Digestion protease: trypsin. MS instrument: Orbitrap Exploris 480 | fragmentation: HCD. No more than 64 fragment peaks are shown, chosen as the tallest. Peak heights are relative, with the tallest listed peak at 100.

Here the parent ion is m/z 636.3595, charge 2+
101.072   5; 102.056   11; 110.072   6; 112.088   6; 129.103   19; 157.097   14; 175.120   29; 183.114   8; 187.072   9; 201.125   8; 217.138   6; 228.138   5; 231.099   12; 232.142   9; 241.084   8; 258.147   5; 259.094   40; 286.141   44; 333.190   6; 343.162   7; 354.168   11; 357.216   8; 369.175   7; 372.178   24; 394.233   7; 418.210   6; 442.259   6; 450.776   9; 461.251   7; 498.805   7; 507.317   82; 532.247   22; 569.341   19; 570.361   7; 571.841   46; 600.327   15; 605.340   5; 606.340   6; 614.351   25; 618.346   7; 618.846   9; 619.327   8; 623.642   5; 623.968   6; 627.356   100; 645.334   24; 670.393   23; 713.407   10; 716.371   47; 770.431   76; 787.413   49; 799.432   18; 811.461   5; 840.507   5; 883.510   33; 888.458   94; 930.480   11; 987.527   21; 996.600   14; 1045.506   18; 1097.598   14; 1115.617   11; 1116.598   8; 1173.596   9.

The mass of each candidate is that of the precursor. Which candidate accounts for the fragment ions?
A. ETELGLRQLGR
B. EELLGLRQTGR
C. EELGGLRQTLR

It's B: EELLGLRQTGR. Ion matches (b and y): 6 for A, 11 for B and 7 for C.

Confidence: very strong
Ion assignments: immonium Q = 101.072; a1+ = 102.056; immonium R-NH3 = 112.088; y1+ = 175.120; a2+ = 231.099; y2+ = 232.142; b2-H2O+ = 241.084; b2+ = 259.094; y3+ = 333.190; b3-H2O+ = 354.168; b3+ = 372.178; y7++ = 394.233; y8-NH3++ = 442.259; y8++ = 450.776; y4+ = 461.251; y9-NH3++ = 498.805; y9++ = 507.317; y10++ = 571.841; y5-NH3+ = 600.327; precursor-H2O++ = 627.356; y6-NH3+ = 713.407; y7-NH3+ = 770.431; y8-NH3+ = 883.510; y9-NH3+ = 996.600; b10+ = 1097.598
Probable second peptide in the scan: VGEVTAALNGEGR/2 at m/z 636.83, with b2+ = 157.097; b3+ = 286.141; y5+ = 532.247; y6+ = 645.334; y7+ = 716.371; y8+ = 787.413; y9+ = 888.458; y10+ = 987.527; y12+ = 1173.596